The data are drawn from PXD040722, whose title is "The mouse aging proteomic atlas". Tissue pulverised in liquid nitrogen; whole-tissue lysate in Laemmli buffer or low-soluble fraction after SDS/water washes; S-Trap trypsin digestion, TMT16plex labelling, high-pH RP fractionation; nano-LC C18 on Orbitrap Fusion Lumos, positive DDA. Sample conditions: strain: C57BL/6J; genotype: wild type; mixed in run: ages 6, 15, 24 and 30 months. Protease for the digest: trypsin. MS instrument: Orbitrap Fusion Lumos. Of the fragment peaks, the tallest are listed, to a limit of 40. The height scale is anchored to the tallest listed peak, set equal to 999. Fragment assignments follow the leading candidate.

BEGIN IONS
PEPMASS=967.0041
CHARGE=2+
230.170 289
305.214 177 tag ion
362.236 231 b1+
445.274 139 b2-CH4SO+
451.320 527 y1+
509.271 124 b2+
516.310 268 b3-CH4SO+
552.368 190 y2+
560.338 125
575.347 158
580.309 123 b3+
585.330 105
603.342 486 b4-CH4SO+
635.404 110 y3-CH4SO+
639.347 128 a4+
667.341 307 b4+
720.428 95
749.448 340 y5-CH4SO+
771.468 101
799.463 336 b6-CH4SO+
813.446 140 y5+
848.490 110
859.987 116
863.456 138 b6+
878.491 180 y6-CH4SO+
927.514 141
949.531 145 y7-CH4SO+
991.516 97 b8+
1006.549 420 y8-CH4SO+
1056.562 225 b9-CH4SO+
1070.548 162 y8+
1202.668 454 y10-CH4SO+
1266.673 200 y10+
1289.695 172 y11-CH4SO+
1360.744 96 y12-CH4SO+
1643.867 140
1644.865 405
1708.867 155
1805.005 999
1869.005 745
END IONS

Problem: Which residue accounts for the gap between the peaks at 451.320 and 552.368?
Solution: Observed 101.048, residue mass 101.048, matched to threonine (T).

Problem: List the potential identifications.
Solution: [+304.2071]-GM[+15.9949]ASPVGAEGGM[+15.9949]TK[+304.2071]
Probability: 0.99

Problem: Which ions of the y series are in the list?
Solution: y1, y2, y5, y8 and y10.

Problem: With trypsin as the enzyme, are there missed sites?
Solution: No.

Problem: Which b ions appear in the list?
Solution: b1, b2, b3, b4, b6 and b8.